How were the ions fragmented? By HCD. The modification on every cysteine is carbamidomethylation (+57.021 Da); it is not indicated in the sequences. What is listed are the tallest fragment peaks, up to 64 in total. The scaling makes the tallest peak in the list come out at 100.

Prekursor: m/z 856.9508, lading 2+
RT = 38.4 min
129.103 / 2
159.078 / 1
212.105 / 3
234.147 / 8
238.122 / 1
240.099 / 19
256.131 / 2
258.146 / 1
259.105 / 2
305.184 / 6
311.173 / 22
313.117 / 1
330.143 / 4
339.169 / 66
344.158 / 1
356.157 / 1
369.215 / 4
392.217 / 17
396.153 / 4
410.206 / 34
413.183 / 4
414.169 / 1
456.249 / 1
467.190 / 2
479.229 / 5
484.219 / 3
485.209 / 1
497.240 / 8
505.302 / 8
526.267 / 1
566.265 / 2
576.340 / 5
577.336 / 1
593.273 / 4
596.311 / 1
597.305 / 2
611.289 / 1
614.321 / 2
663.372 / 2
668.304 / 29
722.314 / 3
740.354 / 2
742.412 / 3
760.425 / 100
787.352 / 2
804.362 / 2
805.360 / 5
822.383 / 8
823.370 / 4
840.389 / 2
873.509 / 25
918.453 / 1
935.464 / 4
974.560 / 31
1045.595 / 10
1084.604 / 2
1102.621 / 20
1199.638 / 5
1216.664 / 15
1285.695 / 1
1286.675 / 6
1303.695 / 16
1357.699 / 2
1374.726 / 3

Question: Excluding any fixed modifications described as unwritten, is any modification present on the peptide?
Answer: Yes. To be listed: cyclisation to pyroglutamate on the N-terminus.

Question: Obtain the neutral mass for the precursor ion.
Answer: 1711.887 Da, which is the difference m/z − 1.00728 multiplied by 2.

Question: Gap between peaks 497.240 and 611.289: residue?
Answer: gap=114.049; residue=asparagine (N); residue mass=114.043

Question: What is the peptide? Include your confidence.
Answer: {"(pyro)-QQVASNGATLPSALSASK": "very strong"}

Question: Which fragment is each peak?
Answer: 129.103 [y1-H2O] | 159.078 [internal AS] | 212.105 [a2] | 234.147 [y2] | 238.122 [internal PSA-H2O] | 240.099 [b2] | 256.131 [internal PSA] | 258.146 [internal VAS] | 259.105 [internal SNG] | 305.184 [y3] | 311.173 [a3] | 330.143 [internal ASNG] | 339.169 [b3] | 344.158 [internal NGAT] | 369.215 [internal LPSA] | 392.217 [y4] | 410.206 [b4] | 456.249 [internal PSALS] | 479.229 [b5-H2O] | 497.240 [b5] | 505.302 [y5] | 576.340 [y6] | 593.273 [b6-H2O] | 611.289 [b6] | 663.372 [y7] | 668.304 [b7] | 722.314 [b8-NH3] | 742.412 [y8-H2O] | 760.425 [y8] | 822.383 [b9-H2O] | 823.370 [b9-NH3] | 840.389 [b9] | 873.509 [y9] | 935.464 [b10-H2O] | 974.560 [y10] | 1045.595 [y11] | 1084.604 [y12-H2O] | 1102.621 [y12] | 1199.638 [y13-NH3] | 1216.664 [y13] | 1285.695 [y14-H2O] | 1286.675 [y14-NH3] | 1303.695 [y14] | 1357.699 [y15-NH3] | 1374.726 [y15]

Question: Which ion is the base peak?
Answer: m/z 760.425 is y8: the last 8 residues (PSALSASK), charge 1+.

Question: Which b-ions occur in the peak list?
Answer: b2, b3, b4, b5, b6, b7 and b9.

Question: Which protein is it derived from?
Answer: BAR/IMD domain-containing adapter protein 2 (BAIAP2, Q9UQB8), residues 245 to 262.

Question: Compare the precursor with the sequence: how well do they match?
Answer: The theoretical value, m/z 856.9443, yields a relative error of +7.6 ppm.